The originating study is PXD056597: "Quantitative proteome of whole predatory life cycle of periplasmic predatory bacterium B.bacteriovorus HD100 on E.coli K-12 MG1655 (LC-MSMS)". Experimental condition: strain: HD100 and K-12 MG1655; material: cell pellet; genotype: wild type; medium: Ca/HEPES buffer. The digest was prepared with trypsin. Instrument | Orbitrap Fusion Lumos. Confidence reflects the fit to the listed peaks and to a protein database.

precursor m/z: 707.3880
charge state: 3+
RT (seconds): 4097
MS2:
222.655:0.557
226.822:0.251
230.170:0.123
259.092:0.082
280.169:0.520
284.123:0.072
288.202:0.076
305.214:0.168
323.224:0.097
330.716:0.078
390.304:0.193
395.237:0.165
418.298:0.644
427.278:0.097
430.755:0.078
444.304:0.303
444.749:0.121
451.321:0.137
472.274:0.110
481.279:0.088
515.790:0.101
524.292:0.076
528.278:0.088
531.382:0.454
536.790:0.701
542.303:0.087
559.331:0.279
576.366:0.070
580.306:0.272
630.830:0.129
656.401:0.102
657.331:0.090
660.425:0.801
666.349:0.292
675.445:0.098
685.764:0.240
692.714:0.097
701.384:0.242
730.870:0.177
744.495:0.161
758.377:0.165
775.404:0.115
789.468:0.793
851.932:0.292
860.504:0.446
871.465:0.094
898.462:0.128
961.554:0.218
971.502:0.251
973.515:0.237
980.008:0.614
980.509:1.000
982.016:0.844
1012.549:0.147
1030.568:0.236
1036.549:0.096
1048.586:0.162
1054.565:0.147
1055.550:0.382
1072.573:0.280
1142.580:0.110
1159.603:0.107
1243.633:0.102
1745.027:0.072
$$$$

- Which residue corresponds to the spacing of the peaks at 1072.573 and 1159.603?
  The match is serine (S): gap 87.030, residue mass 87.032.

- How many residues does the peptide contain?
  Residue count: 16.

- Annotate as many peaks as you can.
  444.304 = y3, 222.655 = y3^2, 559.331 = y4, 280.169 = y4^2, 775.404 = y6, 444.749 = y7^2, 1072.573 = y9, 536.790 = y9^2, 1159.603 = y10, 580.306 = y10^2, 630.830 = y11^2, 666.349 = y12^2, 730.870 = y13^2, 851.932 = y15^2, 418.298 = b1, 531.382 = b2, 660.425 = b3, 789.468 = b4, 860.504 = b5, 961.554 = b6, 1048.586 = b7, 973.515 = b15^2, 427.278 = y3-NH3, 542.303 = y4-NH3, 657.331 = y5-NH3, 758.377 = y6-NH3, 871.465 = y7-NH3, 1054.565 = y9-H2O, 1055.550 = y9-NH3, 528.278 = y9-NH3^2, 1142.580 = y10-NH3, 1243.633 = y11-NH3, 1030.568 = b7-H2O, 390.304 = a1, 701.384 = parent-H2O^3, 259.092 = internal-EE, 305.214 = intact tag

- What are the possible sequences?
  (+304.21)-IIEEATSPSLTDDLRR, very high